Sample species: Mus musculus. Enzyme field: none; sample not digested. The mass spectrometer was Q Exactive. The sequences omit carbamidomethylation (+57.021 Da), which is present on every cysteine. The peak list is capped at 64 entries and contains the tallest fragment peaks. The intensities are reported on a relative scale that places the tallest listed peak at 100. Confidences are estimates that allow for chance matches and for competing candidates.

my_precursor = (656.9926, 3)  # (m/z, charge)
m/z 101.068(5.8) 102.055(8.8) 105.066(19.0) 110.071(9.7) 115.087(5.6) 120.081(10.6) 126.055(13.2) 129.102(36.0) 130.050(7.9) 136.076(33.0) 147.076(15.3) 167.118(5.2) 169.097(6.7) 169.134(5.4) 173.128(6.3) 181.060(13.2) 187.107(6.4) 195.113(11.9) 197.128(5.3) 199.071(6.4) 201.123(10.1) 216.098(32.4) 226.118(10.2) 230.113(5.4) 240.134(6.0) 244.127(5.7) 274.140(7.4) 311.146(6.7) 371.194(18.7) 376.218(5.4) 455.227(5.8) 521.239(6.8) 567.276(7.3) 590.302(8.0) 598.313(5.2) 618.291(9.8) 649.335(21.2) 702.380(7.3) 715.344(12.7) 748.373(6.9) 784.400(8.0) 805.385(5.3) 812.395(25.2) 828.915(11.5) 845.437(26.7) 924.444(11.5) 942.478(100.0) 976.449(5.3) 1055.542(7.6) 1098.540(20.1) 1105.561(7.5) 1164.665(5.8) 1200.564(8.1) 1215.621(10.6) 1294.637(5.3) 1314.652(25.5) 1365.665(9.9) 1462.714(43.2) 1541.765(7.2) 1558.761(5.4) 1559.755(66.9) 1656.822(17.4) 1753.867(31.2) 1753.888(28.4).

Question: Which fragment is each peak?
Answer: y1 +Q at 147.076; y3 +KT at 376.218; y6 +EDK at 748.373; y7 +P at 845.437; y8 +P at 942.478; y9 +Y at 1105.561; y11 +PY at 1365.665; y12 +P at 1462.714; y13 +P at 1559.755; y14 +P at 1656.822; y14^2+ at 828.915; y15 +P at 1753.888; b2 +SQ at 216.098; y1-17 at 130.050; y2-18 at 230.113; y13-18 at 1541.765; b2-17 at 199.071; internal-PP-28 at 167.118; internal-PP at 195.113; internal-QP at 226.118; internal-DK at 244.127; internal-PPPY at 455.227; internal-PPYY at 521.239; internal-PPEDK at 567.276; internal-PPPYY at 618.291; internal-PPPPPY at 649.335; internal-PPPPYY at 715.344; E immonium at 102.055; Y immonium at 136.076

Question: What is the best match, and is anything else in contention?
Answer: SQPPPPPYYPPEDKKTQ
Assignment confidence: very strong, 99%

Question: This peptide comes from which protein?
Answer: WW domain-binding protein 2 (Wbp2, P97765), residues 245 to 261.

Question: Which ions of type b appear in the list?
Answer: b2.

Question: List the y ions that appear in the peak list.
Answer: y1, y3, y6, y7, y8, y9, y11, y12, y13, y14 and y15.